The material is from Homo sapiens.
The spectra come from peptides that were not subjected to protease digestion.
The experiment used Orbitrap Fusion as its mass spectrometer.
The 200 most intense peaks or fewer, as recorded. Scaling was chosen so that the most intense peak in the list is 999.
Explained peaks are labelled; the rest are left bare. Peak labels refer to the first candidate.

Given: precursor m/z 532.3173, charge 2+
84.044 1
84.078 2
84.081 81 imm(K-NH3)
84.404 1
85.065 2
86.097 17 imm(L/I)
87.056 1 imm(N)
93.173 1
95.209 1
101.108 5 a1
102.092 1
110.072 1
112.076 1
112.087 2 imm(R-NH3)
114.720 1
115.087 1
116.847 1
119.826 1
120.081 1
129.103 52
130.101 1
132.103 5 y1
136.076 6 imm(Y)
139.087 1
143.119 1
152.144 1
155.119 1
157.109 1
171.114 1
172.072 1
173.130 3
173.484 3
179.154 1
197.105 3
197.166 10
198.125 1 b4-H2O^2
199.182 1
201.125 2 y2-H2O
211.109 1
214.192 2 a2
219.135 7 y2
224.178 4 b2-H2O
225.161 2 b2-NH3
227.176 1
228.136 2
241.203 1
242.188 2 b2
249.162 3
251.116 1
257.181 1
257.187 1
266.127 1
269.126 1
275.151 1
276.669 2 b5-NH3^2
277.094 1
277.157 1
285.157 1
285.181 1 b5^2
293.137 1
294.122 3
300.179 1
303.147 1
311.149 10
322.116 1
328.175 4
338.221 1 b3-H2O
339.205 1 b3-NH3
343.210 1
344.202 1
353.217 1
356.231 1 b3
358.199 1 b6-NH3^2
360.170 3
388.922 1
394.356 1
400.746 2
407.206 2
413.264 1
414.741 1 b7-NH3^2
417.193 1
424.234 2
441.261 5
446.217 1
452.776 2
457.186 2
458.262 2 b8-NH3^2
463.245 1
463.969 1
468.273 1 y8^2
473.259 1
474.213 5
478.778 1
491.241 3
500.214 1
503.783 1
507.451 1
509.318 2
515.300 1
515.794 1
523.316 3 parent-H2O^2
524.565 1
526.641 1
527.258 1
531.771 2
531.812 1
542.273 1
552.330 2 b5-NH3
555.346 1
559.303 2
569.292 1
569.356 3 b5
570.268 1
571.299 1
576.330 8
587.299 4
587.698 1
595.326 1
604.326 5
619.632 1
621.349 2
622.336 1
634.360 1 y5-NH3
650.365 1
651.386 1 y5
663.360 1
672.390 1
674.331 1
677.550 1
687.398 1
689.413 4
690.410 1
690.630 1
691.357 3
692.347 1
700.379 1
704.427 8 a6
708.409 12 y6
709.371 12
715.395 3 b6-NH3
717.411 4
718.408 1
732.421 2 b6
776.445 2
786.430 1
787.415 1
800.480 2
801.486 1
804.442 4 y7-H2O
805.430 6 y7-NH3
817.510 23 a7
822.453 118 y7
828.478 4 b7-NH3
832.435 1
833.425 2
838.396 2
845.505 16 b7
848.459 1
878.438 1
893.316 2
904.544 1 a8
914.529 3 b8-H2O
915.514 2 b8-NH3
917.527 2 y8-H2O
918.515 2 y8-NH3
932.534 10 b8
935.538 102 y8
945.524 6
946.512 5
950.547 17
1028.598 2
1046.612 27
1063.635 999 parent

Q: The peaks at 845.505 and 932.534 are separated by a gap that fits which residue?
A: With a residue mass of 87.032, serine (S) matches the gap of 87.029.

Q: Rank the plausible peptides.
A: KLNGRYISL
Reliability: 99%

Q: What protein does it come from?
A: Neuritin (NRN1, Q9NPD7), residues 4 to 12.